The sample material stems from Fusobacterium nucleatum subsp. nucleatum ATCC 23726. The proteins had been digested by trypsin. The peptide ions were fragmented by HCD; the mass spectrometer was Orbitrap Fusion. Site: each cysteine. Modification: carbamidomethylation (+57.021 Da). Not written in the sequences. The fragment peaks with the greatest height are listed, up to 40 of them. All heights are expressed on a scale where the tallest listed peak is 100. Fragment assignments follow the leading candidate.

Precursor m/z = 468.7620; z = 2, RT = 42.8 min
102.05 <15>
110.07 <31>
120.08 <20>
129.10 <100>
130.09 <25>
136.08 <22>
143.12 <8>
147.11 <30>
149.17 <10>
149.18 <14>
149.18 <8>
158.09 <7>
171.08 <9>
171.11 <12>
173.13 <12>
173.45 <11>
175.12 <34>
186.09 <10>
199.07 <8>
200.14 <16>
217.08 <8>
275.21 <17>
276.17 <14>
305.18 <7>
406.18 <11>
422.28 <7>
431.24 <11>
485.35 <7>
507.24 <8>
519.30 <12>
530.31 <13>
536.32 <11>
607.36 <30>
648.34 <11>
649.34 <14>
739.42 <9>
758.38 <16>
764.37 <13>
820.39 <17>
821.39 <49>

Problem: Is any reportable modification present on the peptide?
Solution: No, none.

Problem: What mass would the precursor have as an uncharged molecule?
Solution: The value is 935.509 Da, the product of (m/z − 1.00728) and 2.

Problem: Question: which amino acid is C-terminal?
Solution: Lysine [K].

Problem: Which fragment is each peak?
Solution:
m/z 147.11: y1
m/z 275.21: y2
m/z 422.28: y3
m/z 536.32: y4
m/z 607.36: y5
m/z 217.08: b2
m/z 129.10: y1-H2O
m/z 130.09: y1-NH3
m/z 519.30: y4-NH3
m/z 199.07: b2-H2O
m/z 102.05: a1
m/z 120.08: F immonium

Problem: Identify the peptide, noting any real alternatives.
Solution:
* ESIANFKK [very strong]

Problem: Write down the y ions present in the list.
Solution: y1, y2, y3, y4 and y5.

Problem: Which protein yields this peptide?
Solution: ATP synthase subunit alpha (atpA, Q8RGE0), residues 490 to 497.

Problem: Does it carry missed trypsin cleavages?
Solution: 1 found, after K7.